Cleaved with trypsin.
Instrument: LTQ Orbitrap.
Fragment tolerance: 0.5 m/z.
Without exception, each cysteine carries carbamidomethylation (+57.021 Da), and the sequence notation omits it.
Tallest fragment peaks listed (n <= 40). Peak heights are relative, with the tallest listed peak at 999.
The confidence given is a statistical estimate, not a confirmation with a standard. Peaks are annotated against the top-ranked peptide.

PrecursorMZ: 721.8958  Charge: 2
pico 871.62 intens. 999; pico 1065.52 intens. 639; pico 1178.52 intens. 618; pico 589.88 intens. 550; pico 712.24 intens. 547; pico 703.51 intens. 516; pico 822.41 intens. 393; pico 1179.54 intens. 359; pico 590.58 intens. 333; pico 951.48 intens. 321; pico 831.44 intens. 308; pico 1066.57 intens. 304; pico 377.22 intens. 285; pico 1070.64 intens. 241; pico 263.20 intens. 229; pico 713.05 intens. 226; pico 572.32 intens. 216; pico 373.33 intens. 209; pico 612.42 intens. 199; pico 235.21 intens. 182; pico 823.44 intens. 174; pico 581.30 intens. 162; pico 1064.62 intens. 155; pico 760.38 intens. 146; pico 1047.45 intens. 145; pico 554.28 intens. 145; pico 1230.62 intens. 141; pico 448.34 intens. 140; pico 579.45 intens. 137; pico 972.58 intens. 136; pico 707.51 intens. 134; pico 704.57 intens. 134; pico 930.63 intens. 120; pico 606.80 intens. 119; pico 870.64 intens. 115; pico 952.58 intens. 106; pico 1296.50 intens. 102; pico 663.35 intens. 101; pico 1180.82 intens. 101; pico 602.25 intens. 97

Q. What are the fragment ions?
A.
y6	703.51
y8 +PA	871.62
y9 +T	972.58
y11 +EE	1230.62
b5	572.32
b9	951.48
b10 +L	1064.62
y12-H2O²⁺	663.35
b5-H2O	554.28
y6 isotope	704.57
b9 isotope	952.58

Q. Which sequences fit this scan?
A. VIEETPAPNLPEK[Label:13C(6)] 0.99

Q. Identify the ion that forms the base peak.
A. The peak at m/z 871.62 is y8: the last 8 residues (PAPNLPEK), charge 1+.

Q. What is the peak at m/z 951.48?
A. The peak at m/z 951.48 is b9: the first 9 residues (VIEETPAPN), charge 1+.